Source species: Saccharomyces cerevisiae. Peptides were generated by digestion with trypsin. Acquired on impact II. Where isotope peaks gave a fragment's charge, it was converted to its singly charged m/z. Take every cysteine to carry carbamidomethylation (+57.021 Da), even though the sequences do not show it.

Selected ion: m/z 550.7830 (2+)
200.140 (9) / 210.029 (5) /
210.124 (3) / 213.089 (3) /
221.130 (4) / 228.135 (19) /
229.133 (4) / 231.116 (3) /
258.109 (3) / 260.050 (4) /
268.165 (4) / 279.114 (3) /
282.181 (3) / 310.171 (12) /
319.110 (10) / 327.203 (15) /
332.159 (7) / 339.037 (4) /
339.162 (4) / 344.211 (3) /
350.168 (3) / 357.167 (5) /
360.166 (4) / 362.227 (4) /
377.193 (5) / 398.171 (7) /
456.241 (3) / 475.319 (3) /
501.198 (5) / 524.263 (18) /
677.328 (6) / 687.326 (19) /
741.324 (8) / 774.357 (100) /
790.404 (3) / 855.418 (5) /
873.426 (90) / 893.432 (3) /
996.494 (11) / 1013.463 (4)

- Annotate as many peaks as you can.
  377.193	y_3
524.263	y_4
687.326	y_5
774.357	y_6
873.426	y_7
228.135	b_2
327.203	b_3
229.133	y_2-NH3
360.166	y_3-NH3
210.124	b_2-H2O
310.171	b_3-NH3
200.140	a_2
279.114	int. FM
332.159	int. VSY-H2O
350.168	int. VSY
398.171	int. SYF

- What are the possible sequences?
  {"NLVSYFMAR": "very strong"}